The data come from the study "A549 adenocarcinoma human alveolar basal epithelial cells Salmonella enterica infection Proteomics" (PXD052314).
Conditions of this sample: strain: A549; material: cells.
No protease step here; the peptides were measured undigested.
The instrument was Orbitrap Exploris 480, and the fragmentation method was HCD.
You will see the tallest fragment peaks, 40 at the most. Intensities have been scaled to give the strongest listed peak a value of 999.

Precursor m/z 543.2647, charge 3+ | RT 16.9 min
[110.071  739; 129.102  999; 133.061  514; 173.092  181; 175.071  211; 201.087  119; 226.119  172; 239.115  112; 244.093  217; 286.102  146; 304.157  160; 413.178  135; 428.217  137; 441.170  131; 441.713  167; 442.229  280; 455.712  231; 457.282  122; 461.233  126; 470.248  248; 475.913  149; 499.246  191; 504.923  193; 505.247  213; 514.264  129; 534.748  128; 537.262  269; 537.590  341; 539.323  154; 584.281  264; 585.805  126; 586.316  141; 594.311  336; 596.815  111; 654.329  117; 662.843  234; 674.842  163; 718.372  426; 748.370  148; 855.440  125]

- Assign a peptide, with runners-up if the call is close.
  - DSTHGKFHGTVKAEN: high, 99%

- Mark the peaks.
  110.071: imm. H, 133.061: y1, 173.092: int. AE-CO, 175.071: a2, 201.087: int. AE, 239.115: int. TH, 244.093: y2-H2O, 286.102: b3-H2O, 413.178: a4, 428.217: y8(2+), 441.170: b4, 442.229: y12(3+), 455.712: b8(2+), 461.233: y4, 470.248: int. HGKF, 475.913: y13(3+), 504.923: y14(3+), 534.748: b10(2+), 537.262: prec-H2O(3+), 537.590: prec-NH3(3+), 584.281: b11(2+), 585.805: y11-NH3(2+), 594.311: y11(2+), 654.329: y12-NH3(2+), 662.843: y12(2+), 674.842: b13-H2O(2+), 718.372: y7, 748.370: b14(2+), 855.440: y8